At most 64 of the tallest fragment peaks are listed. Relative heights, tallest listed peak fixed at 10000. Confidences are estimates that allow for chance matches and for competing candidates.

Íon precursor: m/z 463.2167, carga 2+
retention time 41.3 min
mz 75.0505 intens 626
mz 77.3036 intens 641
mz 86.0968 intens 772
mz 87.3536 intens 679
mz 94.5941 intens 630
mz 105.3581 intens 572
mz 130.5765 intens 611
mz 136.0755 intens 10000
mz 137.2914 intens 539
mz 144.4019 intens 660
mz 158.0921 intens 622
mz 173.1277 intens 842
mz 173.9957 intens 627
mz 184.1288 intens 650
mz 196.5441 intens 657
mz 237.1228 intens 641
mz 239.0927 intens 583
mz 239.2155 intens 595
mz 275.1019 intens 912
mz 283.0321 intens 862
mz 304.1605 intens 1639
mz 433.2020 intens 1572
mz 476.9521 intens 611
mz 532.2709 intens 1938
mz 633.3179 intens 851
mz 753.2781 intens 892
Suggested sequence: [+42.0106]-SYTVEER (0.99)
PTMs: acetylation on the N-terminus
Chemical formula: C39H60N10O16
Explained intensity: 58%
Cleavages seen: 4 of 6
Measured neutral mass: 924.419 Da
Peaks accounted for: y2 = 304.1605, y3 = 433.2020, y4 = 532.2709, y5 = 633.3179, y1-NH3 = 158.0921, b2-H2O = 275.1019, Y immonium = 136.0755

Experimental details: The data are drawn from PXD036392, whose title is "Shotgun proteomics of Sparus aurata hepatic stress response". Species of origin: Sparus aurata. The sample was digested using trypsin. The peptides were measured on Q Exactive.